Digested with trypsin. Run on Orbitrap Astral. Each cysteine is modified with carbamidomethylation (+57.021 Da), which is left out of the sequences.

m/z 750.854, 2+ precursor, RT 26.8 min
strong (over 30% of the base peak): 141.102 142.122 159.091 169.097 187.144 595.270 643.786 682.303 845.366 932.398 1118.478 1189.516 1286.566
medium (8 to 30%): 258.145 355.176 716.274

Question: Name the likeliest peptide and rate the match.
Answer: LTPAWSYSFGDEK
Posterior probability: 99%

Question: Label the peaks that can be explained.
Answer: 141.102 is int. PA-CO, 159.091 is immonium W, 169.097 is int. PA, 187.144 is a2, 258.145 is y2-H2O, 355.176 is int. PAW, 595.270 is y5, 643.786 is y11++, 682.303 is y6, 845.366 is y7, 932.398 is y8, 1118.478 is y9, 1189.516 is y10, 1286.566 is y11

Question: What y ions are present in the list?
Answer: y5, y6, y7, y8, y9, y10 and y11.

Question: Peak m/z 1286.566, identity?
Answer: m/z 1286.566 is assigned as y11, that is, the last 11 residues (PAWSYSFGDEK), charge 1+.

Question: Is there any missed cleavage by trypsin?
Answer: There are none.